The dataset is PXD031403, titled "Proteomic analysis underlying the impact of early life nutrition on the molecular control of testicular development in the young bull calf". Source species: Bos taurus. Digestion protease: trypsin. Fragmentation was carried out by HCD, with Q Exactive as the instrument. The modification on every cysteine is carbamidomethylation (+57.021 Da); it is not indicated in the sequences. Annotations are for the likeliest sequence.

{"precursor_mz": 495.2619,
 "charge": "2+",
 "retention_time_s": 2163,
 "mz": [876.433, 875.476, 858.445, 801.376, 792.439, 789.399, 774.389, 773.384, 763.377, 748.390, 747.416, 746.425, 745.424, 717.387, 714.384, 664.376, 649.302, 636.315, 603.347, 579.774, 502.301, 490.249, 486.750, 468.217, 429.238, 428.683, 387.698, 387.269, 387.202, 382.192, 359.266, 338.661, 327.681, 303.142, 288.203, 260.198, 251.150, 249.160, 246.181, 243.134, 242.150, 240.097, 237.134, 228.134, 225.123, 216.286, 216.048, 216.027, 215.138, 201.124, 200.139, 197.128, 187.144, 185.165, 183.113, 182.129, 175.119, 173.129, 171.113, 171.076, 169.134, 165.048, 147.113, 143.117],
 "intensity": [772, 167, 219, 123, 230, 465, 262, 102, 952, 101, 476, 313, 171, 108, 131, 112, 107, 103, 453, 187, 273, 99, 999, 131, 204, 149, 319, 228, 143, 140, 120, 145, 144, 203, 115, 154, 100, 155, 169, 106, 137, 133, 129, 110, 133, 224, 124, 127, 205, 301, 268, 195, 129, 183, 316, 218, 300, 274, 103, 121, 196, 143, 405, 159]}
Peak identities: 147.11 = y1; 246.18 = y2; 490.25 = y4; 789.40 = y7; 876.43 = y8; 201.12 = b2; 183.11 = b2-H2O; 173.13 = a2; 486.75 = precursor-NH3++
Sequence: ISGLEEDVK
Est. probability: 99%
Error: +1.6 ppm
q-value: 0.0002
Species: Bos taurus
Measured neutral mass: 988.509 Da
Order taken from the database: G3-E5, E6-D7